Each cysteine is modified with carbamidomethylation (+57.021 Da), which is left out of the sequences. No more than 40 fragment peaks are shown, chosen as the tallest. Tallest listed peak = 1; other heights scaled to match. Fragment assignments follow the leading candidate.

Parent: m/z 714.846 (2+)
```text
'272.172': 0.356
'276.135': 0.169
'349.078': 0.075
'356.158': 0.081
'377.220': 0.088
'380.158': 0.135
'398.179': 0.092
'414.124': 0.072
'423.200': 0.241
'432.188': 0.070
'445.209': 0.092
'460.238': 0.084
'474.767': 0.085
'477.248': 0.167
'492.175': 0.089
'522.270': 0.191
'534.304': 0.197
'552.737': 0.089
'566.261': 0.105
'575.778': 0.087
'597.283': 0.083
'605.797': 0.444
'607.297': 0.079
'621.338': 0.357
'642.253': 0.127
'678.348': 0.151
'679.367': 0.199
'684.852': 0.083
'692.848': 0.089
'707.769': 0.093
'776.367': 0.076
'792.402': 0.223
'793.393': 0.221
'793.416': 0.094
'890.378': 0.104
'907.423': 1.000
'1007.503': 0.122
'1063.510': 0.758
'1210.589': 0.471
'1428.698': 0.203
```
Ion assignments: 272.172 (y2), 423.200 (b4), 445.209 (y8-18^2+), 522.270 (b5), 534.304 (y4), 597.283 (y11-17^2+), 605.797 (y11^2+), 621.338 (y5), 678.348 (y6), 792.402 (y7), 907.423 (y8), 1063.510 (y10), 1210.589 (y11), 1428.698 (parent)
Putative IDs: {"AFFGVDNGSYVPR": "99%"}
Mods: none | Monoisotopic mass: 1427.6834 Da | Explained intensity: 63% | Protein match: M61 glycyl aminopeptidase (CCNA_03146, A0A0H3CCH2) | Position in protein: 467-479

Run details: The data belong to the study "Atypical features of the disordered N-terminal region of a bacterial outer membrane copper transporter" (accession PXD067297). The biological material was derived from Caulobacter vibrioides NA1000. Experimental condition: strain: NA1000; medium: PYE. The proteins had been digested by trypsin. MS instrument: timsTOF Pro.